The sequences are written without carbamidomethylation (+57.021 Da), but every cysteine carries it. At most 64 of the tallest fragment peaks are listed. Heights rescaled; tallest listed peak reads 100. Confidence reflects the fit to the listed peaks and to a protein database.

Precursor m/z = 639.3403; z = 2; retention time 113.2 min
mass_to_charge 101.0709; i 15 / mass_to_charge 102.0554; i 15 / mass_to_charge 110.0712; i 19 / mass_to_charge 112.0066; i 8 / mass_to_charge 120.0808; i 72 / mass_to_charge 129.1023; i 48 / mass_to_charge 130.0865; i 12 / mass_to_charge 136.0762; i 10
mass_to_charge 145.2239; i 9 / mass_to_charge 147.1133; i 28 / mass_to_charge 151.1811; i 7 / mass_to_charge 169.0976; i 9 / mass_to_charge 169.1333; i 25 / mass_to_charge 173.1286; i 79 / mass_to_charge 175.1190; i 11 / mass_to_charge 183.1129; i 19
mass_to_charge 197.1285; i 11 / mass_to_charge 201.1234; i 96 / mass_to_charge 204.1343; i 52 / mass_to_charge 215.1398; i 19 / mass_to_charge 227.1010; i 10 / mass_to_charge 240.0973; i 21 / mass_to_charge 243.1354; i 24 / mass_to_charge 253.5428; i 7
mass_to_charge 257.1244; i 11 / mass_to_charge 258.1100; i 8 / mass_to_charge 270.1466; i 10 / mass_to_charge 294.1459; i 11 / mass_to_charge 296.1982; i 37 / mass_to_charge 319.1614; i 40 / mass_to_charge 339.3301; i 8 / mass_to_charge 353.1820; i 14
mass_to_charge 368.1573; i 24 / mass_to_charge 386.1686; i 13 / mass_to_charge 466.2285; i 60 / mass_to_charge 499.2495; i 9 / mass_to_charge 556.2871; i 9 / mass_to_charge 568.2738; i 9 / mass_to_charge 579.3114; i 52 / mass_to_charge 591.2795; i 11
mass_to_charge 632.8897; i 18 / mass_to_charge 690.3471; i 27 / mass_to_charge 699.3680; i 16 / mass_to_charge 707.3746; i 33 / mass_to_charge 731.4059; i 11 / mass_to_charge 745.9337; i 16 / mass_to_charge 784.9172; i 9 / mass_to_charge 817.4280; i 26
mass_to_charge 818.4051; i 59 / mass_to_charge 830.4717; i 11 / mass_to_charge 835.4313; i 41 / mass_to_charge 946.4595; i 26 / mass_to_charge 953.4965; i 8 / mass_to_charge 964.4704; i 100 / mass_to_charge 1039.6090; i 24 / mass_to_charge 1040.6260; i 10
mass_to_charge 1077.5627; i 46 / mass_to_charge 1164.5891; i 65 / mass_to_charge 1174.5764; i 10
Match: LSLEQQLFDGK - 99%
Theoretical neutral mass: 1276.6663 Da | Precursor mass error: -0.2 ppm | Cleavages seen: 10 of 10 | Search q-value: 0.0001 | Protein's organism: Saccharomyces cerevisiae
Interpreted peaks: immonium Q (101.0709); immonium E (102.0554); immonium F (120.0808); y1-H2O (129.1023); y1-NH3 (130.0865); y1 (147.1133); a2 (173.1286); b2-H2O (183.1129); b2 (201.1234); y2 (204.1343); internal LE-CO (215.1398); internal EQ-H2O (240.0973); internal LE (243.1354); internal QQ (257.1244); internal EQ (258.1100); b3-H2O (296.1982); y3 (319.1614); internal EQQ-H2O (368.1573); internal EQQ (386.1686); y4 (466.2285); internal LEQQ (499.2495); y5 (579.3114); y6-NH3 (690.3471); b6 (699.3680); y6 (707.3746); y7-H2O (817.4280); y7-NH3 (818.4051); y7 (835.4313); y8-H2O (946.4595); y8 (964.4704); y9 (1077.5627); y10 (1164.5891)

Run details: Sample species: Saccharomyces cerevisiae. Sample details: material: mitochondria. Proteolytic enzyme: trypsin. Measured on Orbitrap Exploris 480.